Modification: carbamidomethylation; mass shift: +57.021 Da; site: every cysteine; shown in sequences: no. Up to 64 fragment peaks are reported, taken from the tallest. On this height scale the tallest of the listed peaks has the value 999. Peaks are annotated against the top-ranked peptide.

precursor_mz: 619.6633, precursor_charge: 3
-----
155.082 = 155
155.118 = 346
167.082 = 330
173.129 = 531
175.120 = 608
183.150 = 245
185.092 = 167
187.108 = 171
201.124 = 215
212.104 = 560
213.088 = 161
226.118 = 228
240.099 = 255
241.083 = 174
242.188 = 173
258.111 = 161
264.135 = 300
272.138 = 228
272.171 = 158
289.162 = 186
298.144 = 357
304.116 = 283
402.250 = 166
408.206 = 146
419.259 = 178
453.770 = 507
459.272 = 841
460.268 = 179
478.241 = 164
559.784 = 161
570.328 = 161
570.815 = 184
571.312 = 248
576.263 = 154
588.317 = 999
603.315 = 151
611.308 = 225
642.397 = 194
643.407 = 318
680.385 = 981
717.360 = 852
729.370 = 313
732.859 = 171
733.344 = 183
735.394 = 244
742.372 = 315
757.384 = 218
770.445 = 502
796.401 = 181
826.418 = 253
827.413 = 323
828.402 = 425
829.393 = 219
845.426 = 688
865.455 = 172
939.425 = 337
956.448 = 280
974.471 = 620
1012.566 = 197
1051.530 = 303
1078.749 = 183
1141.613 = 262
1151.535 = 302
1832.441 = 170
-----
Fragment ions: {"y1": 175.120, "b2": 242.188, "y2-NH3": 272.138, "y2": 289.162, "y3": 402.250, "y4": 459.272, "b10^2+": 570.815, "b10^2+ isotope": 571.312, "y5": 588.317, "y6": 717.360, "b7": 770.445, "y7-H2O": 827.413, "y7-NH3": 828.402, "y7": 845.426, "y8-H2O": 956.448, "y8": 974.471, "b9": 1012.566}
Peptide: LKAIEQSIEQEEGLNR (prob. 0.99)
Mods: none | Explained intensity: 38% | Cleavages seen: 10 of 15 | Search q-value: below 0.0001 | Protein: Syntaxin-1B (Stx1b, P61264) | Neutral mass: 1855.968 Da

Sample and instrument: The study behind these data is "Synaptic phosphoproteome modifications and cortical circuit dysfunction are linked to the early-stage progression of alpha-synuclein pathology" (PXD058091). Species: Mus musculus. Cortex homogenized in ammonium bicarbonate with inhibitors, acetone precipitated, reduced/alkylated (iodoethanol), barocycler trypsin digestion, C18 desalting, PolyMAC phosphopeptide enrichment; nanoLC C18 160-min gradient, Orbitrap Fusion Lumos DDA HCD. Experimental condition: strain: C57; material: sensorimotor cortex homogenate; treatment: alpha-synuclein preformed fibrils; time: 3 months post-injection; extract: phosphopeptide enrichment (PolyMAC). For digestion, trypsin was used. Fragmentation: HCD; instrument: Orbitrap Fusion Lumos.